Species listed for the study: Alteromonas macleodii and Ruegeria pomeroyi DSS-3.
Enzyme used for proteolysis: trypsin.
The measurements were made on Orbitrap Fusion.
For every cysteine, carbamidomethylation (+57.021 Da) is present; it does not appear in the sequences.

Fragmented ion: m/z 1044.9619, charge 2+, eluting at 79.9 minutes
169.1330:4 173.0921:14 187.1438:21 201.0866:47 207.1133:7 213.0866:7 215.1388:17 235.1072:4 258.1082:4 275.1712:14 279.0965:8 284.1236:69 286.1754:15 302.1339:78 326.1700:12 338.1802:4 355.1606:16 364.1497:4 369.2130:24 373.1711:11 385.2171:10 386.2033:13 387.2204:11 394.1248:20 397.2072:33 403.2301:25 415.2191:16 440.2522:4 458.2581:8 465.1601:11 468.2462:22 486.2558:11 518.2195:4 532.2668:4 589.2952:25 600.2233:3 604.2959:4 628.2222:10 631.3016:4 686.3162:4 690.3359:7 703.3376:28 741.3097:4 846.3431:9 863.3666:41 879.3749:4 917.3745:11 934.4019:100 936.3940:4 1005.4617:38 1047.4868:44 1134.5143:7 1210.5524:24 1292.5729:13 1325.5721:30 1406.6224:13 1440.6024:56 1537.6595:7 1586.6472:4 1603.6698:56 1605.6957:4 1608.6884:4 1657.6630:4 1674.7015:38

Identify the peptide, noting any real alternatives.
AETIAYDDYIACNGEQGAK
ID confidence: firm, 99%

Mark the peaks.
a2 = 173.09 | int TI-CO = 187.14 | b2 = 201.09 | int AY-CO = 207.11 | int TI = 215.14 | int AY = 235.11 | int EQ = 258.11 | y3 = 275.17 | int YD = 279.10 | b3-H2O = 284.12 | int TIA = 286.18 | b3 = 302.13 | y4-H2O = 385.22 | y4-NH3 = 386.20 | a4 = 387.22 | int YDD = 394.12 | b4-H2O = 397.21 | y4 = 403.23 | b4 = 415.22 | a5 = 458.26 | int AYDD = 465.16 | b5-H2O = 468.25 | b5 = 486.26 | y5 = 532.27 | y6 = 589.30 | b6-H2O = 631.30 | y7-NH3 = 686.32 | y7 = 703.34 | y8-NH3 = 846.34 | y8 = 863.37 | b8 = 879.37 | y9-NH3 = 917.37 | y9 = 934.40 | y10 = 1047.49 | y11 = 1210.55 | y12 = 1325.57 | y13 = 1440.60 | y14-NH3 = 1586.65 | y14 = 1603.67 | y15-NH3 = 1657.66 | y15 = 1674.70
Apparently also in the isolation window: GSALHAM[+15.9949]NGTEPSMGEESIR [z=2] - y9 = 1005.46 | y10 = 1134.51 | y12 = 1292.57 | y13 = 1406.62